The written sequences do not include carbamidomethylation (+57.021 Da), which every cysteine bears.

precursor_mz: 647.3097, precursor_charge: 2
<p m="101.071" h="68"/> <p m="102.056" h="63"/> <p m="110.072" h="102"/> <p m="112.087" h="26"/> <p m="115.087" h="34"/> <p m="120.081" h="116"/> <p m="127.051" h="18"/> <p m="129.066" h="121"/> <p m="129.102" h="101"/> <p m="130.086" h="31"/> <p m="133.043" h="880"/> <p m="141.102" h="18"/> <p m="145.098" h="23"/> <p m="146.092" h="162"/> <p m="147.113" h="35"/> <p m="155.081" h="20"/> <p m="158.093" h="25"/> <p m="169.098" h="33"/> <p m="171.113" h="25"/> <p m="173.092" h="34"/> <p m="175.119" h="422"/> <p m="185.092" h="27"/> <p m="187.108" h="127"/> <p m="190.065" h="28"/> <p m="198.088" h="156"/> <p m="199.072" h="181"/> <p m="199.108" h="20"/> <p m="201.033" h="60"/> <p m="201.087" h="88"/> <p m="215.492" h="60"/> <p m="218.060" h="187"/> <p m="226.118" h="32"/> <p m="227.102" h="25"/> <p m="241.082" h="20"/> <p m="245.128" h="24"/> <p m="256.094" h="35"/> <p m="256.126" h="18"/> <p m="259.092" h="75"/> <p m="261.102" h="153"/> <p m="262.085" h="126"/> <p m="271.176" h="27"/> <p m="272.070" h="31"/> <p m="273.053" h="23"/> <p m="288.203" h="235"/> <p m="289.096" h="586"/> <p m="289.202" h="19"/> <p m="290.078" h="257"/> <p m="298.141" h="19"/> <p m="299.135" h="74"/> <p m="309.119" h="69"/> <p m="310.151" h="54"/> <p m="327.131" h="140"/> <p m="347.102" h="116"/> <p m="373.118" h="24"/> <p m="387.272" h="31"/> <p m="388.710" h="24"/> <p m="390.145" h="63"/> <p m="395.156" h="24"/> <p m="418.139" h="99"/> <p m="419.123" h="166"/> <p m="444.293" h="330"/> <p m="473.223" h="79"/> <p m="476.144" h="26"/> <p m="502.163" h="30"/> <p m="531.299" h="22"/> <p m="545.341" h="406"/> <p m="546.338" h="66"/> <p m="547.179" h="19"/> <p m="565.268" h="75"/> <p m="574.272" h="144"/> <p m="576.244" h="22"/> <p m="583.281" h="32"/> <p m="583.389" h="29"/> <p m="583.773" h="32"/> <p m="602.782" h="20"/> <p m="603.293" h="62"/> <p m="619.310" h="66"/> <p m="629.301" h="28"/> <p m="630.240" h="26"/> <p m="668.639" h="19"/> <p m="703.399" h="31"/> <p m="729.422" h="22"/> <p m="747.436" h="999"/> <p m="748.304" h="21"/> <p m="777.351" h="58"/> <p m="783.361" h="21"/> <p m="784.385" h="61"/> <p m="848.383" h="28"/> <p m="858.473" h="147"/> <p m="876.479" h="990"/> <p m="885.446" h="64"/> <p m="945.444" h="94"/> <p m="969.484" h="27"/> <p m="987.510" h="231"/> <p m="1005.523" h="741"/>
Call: AGCEETTTGVIR
Estimated probability: 0.99
Mods: only the fixed ones | Calculated monoisotopic mass: 1292.6031 Da | Intensity explained: 72% | Bond coverage: 9 of 11 | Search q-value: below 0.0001 | Organism: Frankia alni | Measured neutral mass: 1292.605 Da
Peaks accounted for:
a2	101.07
immonium E	102.06
immonium R-NH3	112.09
b2	129.07
immonium C(cam)	133.04
y1-NH3	158.09
y1	175.12
int GC-CO	190.07
int GC	218.06
int EE-H2O	241.08
int EE	259.09
a3	261.10
int CE-CO	262.09
y2-NH3	271.18
int CE-H2O	272.07
y2	288.20
b3	289.10
int CE	290.08
int GCE	347.10
y3	387.27
a4	390.15
b4	418.14
int CEE	419.12
y4	444.29
int GCEE	476.14
y5	545.34
b5	547.18
y10-H2O 2+	574.27
y10 2+	583.28
y11-H2O 2+	602.78
y7-H2O	729.42
y7	747.44
y8-H2O	858.47
y8	876.48
y9-H2O	987.51
y9	1005.52

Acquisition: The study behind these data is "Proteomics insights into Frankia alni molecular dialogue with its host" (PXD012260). Sampled organism(s): Frankia alni ACN14a. Recorded for this sample: strain: ACN14a. Enzymatic digestion was performed using trypsin. Measured on Q Exactive.